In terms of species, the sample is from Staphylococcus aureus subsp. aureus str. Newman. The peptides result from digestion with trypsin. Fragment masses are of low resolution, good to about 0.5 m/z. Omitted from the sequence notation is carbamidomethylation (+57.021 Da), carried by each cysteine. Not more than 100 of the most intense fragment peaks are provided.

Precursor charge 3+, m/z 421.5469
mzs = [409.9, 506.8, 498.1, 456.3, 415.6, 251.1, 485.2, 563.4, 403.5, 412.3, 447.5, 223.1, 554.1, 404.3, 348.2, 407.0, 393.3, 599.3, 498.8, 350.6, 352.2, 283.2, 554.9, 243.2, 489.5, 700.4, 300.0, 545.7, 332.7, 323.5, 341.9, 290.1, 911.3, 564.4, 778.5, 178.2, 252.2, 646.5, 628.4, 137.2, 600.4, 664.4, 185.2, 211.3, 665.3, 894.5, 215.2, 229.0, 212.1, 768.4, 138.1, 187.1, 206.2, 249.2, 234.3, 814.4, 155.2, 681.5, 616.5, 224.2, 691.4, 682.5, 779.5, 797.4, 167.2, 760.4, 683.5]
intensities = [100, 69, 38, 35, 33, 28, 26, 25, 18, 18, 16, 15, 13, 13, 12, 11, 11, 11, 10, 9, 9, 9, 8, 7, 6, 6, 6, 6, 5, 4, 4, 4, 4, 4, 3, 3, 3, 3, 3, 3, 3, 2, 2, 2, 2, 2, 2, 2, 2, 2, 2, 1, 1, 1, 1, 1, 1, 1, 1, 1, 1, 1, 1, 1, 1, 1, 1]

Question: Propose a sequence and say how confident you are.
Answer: HLTPNTNHYR[Label:13C(6)15N(4)]
P(correct): 0.99

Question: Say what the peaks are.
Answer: 185.2 -> y(1), 348.2 -> y(2), 485.2 -> y(3), 243.2 -> y(3)++, 599.3 -> y(4), 700.4 -> y(5), 350.6 -> y(5)++, 814.4 -> y(6), 911.3 -> y(7), 456.3 -> y(7)++, 506.8 -> y(8)++, 251.1 -> b(2), 352.2 -> b(3), 664.4 -> b(6), 332.7 -> b(6)++, 778.5 -> b(7), 223.1 -> a(2), 563.4 -> y(9)++ or b(5), 415.6 -> prec-H2O+++, 600.4 -> y(4) M+1, 779.5 -> b(7) M+1